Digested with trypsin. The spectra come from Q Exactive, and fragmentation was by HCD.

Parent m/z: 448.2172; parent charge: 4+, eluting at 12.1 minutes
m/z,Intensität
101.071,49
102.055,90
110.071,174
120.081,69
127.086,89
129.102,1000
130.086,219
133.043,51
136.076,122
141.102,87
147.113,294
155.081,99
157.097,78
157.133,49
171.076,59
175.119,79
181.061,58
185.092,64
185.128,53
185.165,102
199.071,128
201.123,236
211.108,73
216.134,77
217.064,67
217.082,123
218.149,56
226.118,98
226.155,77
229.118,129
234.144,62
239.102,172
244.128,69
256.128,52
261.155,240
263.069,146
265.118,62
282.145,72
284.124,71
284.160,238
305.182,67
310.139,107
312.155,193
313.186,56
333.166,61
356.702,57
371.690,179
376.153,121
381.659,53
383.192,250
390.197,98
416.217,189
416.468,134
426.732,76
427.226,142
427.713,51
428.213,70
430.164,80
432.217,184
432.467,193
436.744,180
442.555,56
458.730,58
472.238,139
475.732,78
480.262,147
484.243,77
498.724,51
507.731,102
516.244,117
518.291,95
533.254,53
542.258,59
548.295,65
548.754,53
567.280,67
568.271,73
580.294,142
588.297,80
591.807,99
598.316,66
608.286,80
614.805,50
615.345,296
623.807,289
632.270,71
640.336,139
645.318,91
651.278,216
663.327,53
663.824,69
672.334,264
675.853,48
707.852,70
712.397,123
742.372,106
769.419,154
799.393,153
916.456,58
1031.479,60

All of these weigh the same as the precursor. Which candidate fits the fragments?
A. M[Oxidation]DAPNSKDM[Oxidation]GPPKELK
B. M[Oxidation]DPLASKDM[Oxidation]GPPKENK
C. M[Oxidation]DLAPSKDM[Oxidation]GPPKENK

C fits best.

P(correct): 99%
Fragment annotation:
| m/z | ion |
|---|---|
| 129.102 | y1-H2O |
| 615.345 | y5 |
| 147.113 | y1 |
| 623.807 | y11++ |
| 672.334 | y12++ |
| 383.192 | b4-CH4SO |
| 261.155 | y2 |
| 130.086 | y1-NH3 |
| 432.467 | prec-CH4SO++++ isotope |
| 312.155 | b3-CH4SO |
| 432.217 | prec-CH4SO++++ |
| 769.419 | y7 |
| 263.069 | b2 |
| 580.294 | y10++ |
| 472.238 | y13+++ |
| 640.336 | y12-CH4SO++ |
| 199.071 | b2-CH4SO |
| 712.397 | y6 |
| 376.153 | b3 |
| 516.244 | y9++ |
| 507.731 | y9-NH3++ |
| 591.807 | y11-CH4SO++ |
| 390.197 | y3 |
| 518.291 | y4 |
| 102.055 | E immonium |
| 484.243 | y9-CH4SO++ |
| 426.732 | y8-CH4SO++ |
| 632.270 | int. PSKDM[Oxidation]G |
| 707.852 | y13++ |
| 428.213 | int. PSKD |
| 663.824 | y12-NH3++ |
| 244.128 | y2-NH3 |
| 567.280 | b6-CH4SO |
| 598.316 | y5-NH3 |
| 548.295 | y10-CH4SO++ |
| 1031.479 | y9 |
| 458.730 | y8++ |
| 916.456 | y8 |
| 356.702 | y6++ |
| 313.186 | int. PSK |
| 663.327 | y12-H2O++ |
| 256.128 | int. APS |
| 614.805 | y11-H2O++ |
| 675.853 | y13-CH4SO++ |